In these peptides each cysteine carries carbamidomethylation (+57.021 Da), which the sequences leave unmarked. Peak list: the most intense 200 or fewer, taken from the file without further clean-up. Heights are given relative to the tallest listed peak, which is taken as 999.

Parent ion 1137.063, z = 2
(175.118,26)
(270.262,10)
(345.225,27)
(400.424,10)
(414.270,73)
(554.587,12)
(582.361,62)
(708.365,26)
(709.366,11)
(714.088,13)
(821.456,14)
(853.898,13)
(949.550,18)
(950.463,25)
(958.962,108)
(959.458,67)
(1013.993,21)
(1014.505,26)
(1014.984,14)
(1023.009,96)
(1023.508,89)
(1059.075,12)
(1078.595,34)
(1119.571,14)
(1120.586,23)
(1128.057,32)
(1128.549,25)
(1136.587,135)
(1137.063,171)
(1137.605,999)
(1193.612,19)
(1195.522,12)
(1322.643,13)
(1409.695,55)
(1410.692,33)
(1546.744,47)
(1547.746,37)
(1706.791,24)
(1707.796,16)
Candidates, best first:
- IDKPLCHSEDEKLSFEAVR [0.99]
Modified residues: only the fixed ones | Elemental formula: C98H157N27O33S | Theoretical neutral mass: 2272.1158 Da | Intensity explained: 43% | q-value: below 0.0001 | Protein match: Stromal interaction molecule 1 (STIM1, Q13586) | Protein's organism: Homo sapiens
Fragment ions: 175.12 is y1 | 345.23 is y3 | 708.37 is y6 | 709.37 is y6 isotope | 821.46 is y7 | 853.90 is y14(2+) | 949.55 is y8 | 950.46 is y16-NH3(2+) | 958.96 is y16(2+) | 959.46 is y16(2+) isotope | 1013.99 is y17-H2O(2+) | 1023.01 is y17(2+) | 1023.51 is y17(2+) isotope | 1078.60 is y9 | 1128.06 is parent-H2O(2+) | 1128.55 is parent-H2O(2+) isotope | 1137.06 is parent(2+) | 1193.61 is y10 | 1195.52 is b10 | 1322.64 is y11 | 1409.70 is y12 | 1410.69 is y12 isotope | 1546.74 is y13 | 1547.75 is y13 isotope | 1706.79 is y14 | 1707.80 is y14 isotope

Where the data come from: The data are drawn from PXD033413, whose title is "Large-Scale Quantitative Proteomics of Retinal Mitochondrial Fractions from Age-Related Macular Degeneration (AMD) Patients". Species sampled: Homo sapiens. Sample conditions: material: retinal pigment epithelium, organelle-enriched fraction; clinical group: no AMD (Minnesota Grading System stage 1). Proteins were proteolysed with trypsin. Instrument for these spectra: Orbitrap Fusion Lumos.